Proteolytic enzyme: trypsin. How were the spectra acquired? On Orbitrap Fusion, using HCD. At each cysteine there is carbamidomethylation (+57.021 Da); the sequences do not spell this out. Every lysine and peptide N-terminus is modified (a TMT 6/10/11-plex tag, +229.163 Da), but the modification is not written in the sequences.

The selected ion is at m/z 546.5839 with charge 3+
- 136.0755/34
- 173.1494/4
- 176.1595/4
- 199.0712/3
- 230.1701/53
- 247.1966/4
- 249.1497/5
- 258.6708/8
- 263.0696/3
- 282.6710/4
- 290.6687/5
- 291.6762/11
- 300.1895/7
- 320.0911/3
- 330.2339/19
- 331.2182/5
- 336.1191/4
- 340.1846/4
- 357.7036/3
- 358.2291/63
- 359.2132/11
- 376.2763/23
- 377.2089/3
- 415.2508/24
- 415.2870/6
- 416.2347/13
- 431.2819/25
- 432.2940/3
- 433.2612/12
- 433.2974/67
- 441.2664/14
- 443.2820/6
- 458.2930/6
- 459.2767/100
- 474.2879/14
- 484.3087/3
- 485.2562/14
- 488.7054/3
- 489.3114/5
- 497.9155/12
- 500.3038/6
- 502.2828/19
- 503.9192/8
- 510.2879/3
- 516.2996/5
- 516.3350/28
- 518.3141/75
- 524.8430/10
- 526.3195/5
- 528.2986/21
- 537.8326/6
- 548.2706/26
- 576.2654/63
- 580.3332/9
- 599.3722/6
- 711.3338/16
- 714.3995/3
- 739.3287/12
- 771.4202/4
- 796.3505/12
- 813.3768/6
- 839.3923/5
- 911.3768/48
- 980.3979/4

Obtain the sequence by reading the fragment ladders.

Given a precursor m/z of 546.5839 and a charge of 3+, the neutral mass equals 1636.730 Da.

The y ladder begins at 19.018 (water plus a proton) and is read from the C-terminus:
y1 376.2763: +357.2585 = K(+229.16)
y2 433.2974: +57.0211 = G
y3 580.3332: +147.0358 = M(+15.99)
Spacing between the final y ion and MH+: 1057.40 = an open gap

Start at 1.007 (a proton) and follow the b series from the N-terminus:
b1 359.2132: +358.2059 = E with the terminal +229.16
b2 416.2347: +57.0215 = G
b3 576.2654: +160.0307 = C(+57.02)
b4 739.3287: +163.0633 = Y
b5 796.3505: +57.0218 = G
b6 911.3768: +115.0263 = D

The complement of y 580.3332 lies 147.03 from b 911.3768: M(+15.99)

The matched peptide is EGCYGDM[Oxidation]M[Oxidation]GK, calculated mass 1636.730 Da.

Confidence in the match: very strong
Ion assignments: y1 376.2763; y2 433.2974; y3 580.3332; y3 2+ 290.6687; b1 359.2132; b2 416.2347; b3 576.2654; b4 739.3287; b5 796.3505; b6 911.3768; y2-H2O 415.2870; y3-CH4SO 516.3350; y3-CH4SO 2+ 258.6708; a1 331.2182; a3 548.2706; a4 711.3338; int GDM[Oxidation] 320.0911; int YGD 336.1191; Imm-Y 136.0755; tag ion 230.1701